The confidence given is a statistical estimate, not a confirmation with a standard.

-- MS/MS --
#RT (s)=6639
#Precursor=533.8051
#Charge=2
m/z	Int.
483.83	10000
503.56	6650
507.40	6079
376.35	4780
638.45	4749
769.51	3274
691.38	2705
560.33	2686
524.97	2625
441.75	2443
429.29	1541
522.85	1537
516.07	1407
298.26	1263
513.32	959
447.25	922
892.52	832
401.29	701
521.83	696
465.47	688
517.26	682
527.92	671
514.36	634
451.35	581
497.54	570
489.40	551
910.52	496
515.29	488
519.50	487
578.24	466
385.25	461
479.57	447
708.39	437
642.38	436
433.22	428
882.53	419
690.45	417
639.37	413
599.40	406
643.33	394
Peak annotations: {"298.26": "b3", "376.35": "y1", "385.25": "y4 2+", "401.29": "a4", "429.29": "b4", "441.75": "y5 2+", "489.40": "y2-H2O", "507.40": "y2", "524.97": "precursor-H2O 2+", "560.33": "b5", "638.45": "y3", "639.37": "y3 M+1", "691.38": "b6", "769.51": "y4", "882.53": "y5"}
Assignment: LAIMMMK[TMT6plex]
Conf.: 98%
Molecular formula: C44[13C]4H88N9[15N]O10S3
Explained intensity: 52%
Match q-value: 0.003
Source protein: Pescadillo homolog (PES1, O00541)
Protein positions: 535-541
Species: Homo sapiens
Order not fixed by the main ion series: L1-A2

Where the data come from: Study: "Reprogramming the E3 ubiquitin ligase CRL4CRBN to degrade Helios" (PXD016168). Sample: Homo sapiens. Sample conditions: run type: fraction series; strain: Jurkat; material: cells; health: T-cell acute lymphoblastic leukemia cell line; time: 4 hours; tmt channels: vehicle (DMSO) x3, ALV1 1 µM, ALV2 1 µM; fraction: 15. Cleaved with trypsin. Run on Orbitrap Fusion Lumos, fragmented with CID. Fragment tolerance: 0.5 m/z.